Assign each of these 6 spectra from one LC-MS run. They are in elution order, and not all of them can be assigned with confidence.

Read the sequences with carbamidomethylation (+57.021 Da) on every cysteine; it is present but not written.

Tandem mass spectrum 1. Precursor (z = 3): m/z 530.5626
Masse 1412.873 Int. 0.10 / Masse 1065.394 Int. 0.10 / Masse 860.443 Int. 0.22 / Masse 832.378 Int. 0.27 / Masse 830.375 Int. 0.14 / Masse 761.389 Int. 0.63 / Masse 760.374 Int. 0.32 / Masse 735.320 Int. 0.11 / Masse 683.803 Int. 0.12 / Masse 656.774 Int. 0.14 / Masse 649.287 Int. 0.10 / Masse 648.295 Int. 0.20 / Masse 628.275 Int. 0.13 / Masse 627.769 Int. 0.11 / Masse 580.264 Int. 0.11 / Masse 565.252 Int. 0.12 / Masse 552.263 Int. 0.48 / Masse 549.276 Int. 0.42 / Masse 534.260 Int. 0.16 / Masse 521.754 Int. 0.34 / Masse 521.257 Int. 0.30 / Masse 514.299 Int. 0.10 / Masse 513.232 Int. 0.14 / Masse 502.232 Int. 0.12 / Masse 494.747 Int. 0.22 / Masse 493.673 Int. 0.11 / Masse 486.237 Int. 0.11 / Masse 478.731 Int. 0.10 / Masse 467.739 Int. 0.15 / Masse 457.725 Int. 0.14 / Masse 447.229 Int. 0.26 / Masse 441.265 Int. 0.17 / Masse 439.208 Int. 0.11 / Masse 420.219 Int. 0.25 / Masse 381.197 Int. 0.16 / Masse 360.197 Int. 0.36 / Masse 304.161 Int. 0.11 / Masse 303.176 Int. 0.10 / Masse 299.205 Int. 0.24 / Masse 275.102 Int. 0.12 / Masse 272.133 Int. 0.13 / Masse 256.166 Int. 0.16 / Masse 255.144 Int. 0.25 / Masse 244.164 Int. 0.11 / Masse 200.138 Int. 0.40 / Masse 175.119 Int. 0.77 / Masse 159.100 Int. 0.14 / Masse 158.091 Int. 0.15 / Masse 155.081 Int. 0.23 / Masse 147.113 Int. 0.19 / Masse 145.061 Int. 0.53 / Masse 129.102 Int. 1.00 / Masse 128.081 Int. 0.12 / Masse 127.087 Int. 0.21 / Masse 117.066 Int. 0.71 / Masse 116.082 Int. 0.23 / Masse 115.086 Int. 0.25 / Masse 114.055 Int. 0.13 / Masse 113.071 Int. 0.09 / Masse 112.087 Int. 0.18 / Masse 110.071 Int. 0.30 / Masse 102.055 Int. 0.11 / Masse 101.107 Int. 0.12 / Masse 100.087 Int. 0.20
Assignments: no assignments
Peptide call: no reliable match
Measured neutral mass: 1588.666 Da

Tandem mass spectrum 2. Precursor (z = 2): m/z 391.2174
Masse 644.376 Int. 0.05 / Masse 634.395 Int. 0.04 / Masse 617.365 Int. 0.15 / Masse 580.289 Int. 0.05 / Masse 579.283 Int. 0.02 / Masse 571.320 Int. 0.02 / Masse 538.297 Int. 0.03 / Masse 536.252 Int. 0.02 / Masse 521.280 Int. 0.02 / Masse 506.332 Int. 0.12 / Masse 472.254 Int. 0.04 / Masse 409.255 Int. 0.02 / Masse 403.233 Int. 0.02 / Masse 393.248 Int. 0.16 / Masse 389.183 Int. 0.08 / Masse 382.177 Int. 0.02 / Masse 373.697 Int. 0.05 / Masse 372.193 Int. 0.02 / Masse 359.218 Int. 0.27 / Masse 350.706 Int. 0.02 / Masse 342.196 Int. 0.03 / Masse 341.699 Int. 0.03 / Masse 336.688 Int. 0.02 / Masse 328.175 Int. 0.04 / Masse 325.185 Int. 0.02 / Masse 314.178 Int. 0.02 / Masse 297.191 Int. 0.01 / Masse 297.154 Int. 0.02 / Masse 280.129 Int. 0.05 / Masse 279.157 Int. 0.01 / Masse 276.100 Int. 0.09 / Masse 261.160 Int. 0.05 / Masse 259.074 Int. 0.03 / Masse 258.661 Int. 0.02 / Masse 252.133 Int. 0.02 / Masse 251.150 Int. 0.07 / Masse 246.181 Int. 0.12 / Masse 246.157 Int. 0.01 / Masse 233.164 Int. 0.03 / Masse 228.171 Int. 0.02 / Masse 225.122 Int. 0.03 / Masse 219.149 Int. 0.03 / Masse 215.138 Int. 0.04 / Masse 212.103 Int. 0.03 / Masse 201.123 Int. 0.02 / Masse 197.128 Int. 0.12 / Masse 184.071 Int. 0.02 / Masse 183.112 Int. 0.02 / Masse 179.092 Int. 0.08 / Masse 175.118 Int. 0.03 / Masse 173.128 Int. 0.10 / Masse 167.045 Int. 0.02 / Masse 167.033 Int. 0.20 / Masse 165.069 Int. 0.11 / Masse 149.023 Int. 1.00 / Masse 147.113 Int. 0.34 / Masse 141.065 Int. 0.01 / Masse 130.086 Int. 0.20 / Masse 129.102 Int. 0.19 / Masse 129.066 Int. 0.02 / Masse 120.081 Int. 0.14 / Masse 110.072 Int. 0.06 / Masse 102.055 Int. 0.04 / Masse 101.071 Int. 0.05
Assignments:
y1+ 147.113
parent-CH4SO++ 359.218
y1-NH3+ 130.086
y1-H2O+ 129.102
imm(F) 120.081
y2+ 246.181
b2+ 261.160
b5-CH4SO+ 472.254
a2+ 233.164
b6-CH4SO+ 571.320
b5+ 536.252
y5+ 521.280
y2-H2O+ 228.171
Peptide call: LFAGM(ox)VK, probability 0.25
Measured neutral mass: 780.420 Da

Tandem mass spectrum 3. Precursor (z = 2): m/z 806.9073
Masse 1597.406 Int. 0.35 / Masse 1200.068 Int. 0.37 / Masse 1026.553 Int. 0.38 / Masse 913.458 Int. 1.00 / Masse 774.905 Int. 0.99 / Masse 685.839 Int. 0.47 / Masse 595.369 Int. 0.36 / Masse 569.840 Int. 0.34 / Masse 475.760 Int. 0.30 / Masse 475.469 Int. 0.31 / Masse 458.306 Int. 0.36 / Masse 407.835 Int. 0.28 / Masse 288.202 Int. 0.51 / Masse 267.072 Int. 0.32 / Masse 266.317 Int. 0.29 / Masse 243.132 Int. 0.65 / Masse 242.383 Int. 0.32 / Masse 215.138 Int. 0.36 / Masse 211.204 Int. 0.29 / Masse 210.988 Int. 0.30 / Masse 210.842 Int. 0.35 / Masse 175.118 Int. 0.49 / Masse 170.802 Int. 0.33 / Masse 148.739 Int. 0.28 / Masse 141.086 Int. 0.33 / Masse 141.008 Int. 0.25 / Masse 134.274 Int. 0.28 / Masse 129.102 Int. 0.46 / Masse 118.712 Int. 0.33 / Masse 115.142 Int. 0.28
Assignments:
y8+ 913.458
parent-CH4SO++ 774.905
b2+ 243.132
y2+ 288.202
y1+ 175.118
y12++ 685.839
y9+ 1026.553
y4+ 458.306
y5+ 595.369
a2+ 215.138
Peptide call: IEEQSLGNM(ox)HAVLR, probability 0.95
Chemical formula: C67H113N21O23S; Intensity explained: 47%; Bond coverage: 7 of 13; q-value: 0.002; Measured neutral mass: 1611.800 Da; Residues the ladder does not order: I1-E2, E3-S5, G7-M9, A11-V12

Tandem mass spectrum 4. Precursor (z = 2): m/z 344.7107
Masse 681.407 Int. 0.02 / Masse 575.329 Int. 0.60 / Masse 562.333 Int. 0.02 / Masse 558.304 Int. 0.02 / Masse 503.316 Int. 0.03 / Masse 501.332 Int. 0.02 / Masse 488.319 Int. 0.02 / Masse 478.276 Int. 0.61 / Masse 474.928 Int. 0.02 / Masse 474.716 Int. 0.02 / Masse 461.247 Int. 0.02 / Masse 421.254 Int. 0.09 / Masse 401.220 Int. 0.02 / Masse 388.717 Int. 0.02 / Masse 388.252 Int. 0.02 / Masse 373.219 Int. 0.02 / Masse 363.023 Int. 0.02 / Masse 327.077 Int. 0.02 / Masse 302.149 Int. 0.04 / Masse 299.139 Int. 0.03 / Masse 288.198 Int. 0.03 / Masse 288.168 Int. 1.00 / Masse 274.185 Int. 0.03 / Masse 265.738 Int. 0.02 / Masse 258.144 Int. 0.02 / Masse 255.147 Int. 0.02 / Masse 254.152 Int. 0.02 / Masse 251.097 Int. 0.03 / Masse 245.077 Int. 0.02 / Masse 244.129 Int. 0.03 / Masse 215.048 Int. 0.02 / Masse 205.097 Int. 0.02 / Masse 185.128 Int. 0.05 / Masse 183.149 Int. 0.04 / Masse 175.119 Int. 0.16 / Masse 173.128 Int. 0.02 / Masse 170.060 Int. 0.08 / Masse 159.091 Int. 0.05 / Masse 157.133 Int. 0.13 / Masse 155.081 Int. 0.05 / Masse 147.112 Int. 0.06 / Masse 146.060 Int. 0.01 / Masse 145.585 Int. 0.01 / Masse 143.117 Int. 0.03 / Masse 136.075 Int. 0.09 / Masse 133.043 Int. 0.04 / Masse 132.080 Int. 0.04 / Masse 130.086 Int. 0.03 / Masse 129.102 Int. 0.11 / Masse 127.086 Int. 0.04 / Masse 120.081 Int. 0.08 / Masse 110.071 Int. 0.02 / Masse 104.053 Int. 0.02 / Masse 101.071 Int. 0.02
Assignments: no assignments
Peptide call: no peptide assigned
Measured neutral mass: 687.407 Da

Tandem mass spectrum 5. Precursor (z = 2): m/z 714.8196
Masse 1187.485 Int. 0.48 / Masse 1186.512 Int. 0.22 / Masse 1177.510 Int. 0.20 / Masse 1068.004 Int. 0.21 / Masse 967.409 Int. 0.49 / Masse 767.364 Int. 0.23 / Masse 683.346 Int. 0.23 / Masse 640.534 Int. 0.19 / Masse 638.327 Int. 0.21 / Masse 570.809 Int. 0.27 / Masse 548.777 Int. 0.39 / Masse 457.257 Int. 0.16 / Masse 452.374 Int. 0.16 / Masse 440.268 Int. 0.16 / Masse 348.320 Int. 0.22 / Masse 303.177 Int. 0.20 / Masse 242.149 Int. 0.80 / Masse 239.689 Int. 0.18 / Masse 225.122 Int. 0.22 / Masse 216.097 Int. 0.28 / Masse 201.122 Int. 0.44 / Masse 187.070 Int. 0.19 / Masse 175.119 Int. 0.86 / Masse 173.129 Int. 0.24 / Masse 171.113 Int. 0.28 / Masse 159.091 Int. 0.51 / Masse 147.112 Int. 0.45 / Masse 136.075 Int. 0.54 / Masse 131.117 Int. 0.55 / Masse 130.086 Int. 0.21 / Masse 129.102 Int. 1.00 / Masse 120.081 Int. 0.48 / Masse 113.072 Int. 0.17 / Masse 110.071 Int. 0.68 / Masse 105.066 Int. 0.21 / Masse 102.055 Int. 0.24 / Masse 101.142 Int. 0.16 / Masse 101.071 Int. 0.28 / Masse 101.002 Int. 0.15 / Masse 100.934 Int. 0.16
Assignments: no assignments
Peptide call: not identified
Measured neutral mass: 1427.625 Da

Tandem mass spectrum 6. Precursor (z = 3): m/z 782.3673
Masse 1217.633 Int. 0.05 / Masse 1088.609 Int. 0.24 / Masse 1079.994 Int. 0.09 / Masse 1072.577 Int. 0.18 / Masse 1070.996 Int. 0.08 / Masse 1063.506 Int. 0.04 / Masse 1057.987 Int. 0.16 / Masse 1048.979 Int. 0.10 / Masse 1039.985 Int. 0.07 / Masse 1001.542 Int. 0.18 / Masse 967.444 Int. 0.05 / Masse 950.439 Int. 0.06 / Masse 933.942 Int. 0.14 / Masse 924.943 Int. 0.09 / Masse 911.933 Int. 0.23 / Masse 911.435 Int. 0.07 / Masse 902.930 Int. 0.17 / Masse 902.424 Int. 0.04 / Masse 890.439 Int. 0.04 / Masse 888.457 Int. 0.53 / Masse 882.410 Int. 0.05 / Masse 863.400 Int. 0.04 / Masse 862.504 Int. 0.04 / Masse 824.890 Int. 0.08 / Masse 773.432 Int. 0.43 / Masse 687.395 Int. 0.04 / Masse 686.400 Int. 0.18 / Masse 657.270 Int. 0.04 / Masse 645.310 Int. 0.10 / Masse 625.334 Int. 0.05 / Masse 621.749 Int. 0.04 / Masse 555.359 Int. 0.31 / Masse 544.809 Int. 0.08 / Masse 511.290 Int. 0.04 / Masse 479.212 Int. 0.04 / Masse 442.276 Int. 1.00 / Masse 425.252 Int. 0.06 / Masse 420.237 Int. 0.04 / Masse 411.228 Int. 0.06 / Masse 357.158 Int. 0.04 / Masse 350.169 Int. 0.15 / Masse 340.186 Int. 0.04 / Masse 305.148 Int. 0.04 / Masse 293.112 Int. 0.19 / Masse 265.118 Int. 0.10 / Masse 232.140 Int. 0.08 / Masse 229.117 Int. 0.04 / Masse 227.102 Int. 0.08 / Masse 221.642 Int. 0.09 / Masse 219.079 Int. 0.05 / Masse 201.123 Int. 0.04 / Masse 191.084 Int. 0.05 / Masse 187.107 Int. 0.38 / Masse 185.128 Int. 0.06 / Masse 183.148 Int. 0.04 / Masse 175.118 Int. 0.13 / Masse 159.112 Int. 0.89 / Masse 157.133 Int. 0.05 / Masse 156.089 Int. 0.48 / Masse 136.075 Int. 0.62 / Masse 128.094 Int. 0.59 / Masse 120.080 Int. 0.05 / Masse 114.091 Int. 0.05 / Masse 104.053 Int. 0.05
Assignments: no assignments
Peptide call: no reliable match
Measured neutral mass: 2344.080 Da

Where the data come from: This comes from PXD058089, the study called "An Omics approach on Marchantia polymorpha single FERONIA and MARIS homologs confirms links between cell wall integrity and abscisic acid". The sample under study is from Marchantia polymorpha. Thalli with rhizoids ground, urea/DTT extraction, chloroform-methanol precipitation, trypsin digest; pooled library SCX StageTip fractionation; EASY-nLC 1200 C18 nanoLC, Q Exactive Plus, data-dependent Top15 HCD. Enzyme: trypsin. Recorded with HCD fragmentation (instrument: Q Exactive Plus).